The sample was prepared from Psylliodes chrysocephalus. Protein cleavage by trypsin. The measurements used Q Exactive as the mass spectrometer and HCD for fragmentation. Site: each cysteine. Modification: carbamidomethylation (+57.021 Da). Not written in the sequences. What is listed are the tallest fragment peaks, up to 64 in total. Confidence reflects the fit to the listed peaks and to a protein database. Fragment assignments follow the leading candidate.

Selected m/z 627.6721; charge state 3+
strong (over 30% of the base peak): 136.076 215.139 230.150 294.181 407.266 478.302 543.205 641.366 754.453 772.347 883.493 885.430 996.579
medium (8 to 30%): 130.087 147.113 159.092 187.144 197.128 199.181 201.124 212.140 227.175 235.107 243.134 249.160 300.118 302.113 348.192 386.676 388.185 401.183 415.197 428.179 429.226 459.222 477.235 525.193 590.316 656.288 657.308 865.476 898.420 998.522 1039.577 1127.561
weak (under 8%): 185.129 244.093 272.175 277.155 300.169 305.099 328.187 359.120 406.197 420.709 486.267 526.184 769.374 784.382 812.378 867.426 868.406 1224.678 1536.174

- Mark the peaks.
  147.113	y1 +K
294.181	y2 +F
407.266	y3 +L
478.302	y4 +A
641.366	y5 +Y
754.453	y6 +I
883.493	y7 +E
996.579	y8 +L
1224.678	y10 +DL
230.150	b2 +TK
772.347	b7
386.676	b7 2+
885.430	b8 +L
998.522	b9 +L
1127.561	b10 +E
130.087	y1-NH3
277.155	y2-NH3
865.476	y7-H2O
212.140	b2-H2O
867.426	b8-H2O
868.406	b8-NH3
185.129	int AL
199.181	int LL-CO
215.139	int LE-CO
227.175	int LL
235.107	int YA
243.134	int LE
244.093	int DQ
300.118	int PSD
348.192	int IYA
359.120	int DQD
388.185	int EIY-H2O
406.197	int EIY
428.179	int PSDQ
477.235	int EIYA
543.205	int PSDQD
656.288	int PSDQDL
136.076	imm(Y)

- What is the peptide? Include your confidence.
  TKPSDQDLLEIYALFK
Reliability: near certain, 99%

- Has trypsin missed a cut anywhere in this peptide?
  None present.

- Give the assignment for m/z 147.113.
  Ion y1 is the peak at m/z 147.113: the last residue (K), charge 1+.